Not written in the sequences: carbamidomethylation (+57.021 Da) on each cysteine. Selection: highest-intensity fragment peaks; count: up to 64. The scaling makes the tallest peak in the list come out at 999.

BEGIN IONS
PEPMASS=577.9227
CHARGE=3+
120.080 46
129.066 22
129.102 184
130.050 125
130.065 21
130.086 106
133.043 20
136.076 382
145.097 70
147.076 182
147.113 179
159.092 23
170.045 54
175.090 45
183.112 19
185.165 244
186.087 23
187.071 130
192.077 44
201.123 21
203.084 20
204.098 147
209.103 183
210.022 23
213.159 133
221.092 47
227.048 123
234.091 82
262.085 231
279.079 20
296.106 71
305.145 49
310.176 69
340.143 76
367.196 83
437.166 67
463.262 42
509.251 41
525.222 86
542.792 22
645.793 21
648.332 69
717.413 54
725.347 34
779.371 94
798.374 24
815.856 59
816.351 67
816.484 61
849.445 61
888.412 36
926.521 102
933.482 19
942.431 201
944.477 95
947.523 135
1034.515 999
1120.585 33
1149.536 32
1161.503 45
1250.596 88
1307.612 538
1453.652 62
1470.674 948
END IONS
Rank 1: TCYGTDPNRNWGYK
Conf.: high
Not ruled out: none close
Mods: only the fixed ones | Intensity explained: 61% | Observed mass: 1730.746 Da | Residues the ladder does not order: P7-W11
Peak labels: 147.113: y1 +K, 310.176: y2 +Y, 367.196: y3 +G, 1034.515: y8, 1149.536: y9 +D, 1250.596: y10 +T, 1307.612: y11 +G, 1470.674: y12 +Y, 815.856: y13^2+ +C, 262.085: b2 +TC, 129.102: y1-18, 130.086: y1-17, 147.076: y2-17^2+, 509.251: y8-17^2+, 645.793: y11-17^2+, 1453.652: y12-17, 234.091: a2, 221.092: internal YG, 437.166: internal YGTD, 725.347: internal PNRNWG, 133.043: Imm-C(cam), 136.076: Imm-Y, 159.092: Imm-W, 816.351: y13^2+ isotope

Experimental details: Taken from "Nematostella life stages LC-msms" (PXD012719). Sample from Nematostella vectensis. Protease used: trypsin. Tandem mass spectra were obtained on Q Exactive. Fragments with a clear isotope pattern were recalculated as singly charged ions.